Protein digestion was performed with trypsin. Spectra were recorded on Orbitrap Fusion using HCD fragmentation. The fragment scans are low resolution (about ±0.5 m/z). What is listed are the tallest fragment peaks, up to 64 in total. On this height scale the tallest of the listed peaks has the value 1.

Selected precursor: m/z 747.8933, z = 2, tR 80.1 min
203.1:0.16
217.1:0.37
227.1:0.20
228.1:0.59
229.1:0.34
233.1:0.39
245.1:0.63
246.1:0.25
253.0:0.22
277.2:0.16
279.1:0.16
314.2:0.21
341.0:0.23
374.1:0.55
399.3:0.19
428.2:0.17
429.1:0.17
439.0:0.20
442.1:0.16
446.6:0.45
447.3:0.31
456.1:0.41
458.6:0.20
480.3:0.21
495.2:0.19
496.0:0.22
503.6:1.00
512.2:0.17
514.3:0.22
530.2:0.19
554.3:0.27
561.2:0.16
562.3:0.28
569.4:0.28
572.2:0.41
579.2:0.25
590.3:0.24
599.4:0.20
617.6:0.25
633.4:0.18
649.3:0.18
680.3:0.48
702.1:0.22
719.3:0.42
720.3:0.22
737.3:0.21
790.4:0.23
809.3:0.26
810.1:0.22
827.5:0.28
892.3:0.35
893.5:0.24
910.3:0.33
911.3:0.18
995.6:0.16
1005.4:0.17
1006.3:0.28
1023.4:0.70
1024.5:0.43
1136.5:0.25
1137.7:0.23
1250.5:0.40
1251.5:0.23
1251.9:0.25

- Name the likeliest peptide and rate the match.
  HDELGQETLLNLL
Certainty: 99%

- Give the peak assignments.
  245.1 is y2, 253.0 is b2, 495.2 is b4, 680.3 is b6, 809.3 is b7, 910.3 is b8, 1023.4 is b9, 512.2 is b9++, 1136.5 is b10, 1250.5 is b11, 227.1 is y2-H2O, 892.3 is b8-H2O, 1005.4 is b9-H2O, 1006.3 is b9-NH3, 893.5 is b8-H2O isotope, 911.3 is b8 isotope, 1024.5 is b9 isotope, 1251.5 is b11 isotope

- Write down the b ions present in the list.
  b2, b4, b6, b7, b8, b9, b10 and b11.

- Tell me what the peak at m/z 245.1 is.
  Ion: y2. m/z: 245.1. Corresponds to the last 2 residues (LL), charge 1+.

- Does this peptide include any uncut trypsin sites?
  There are none.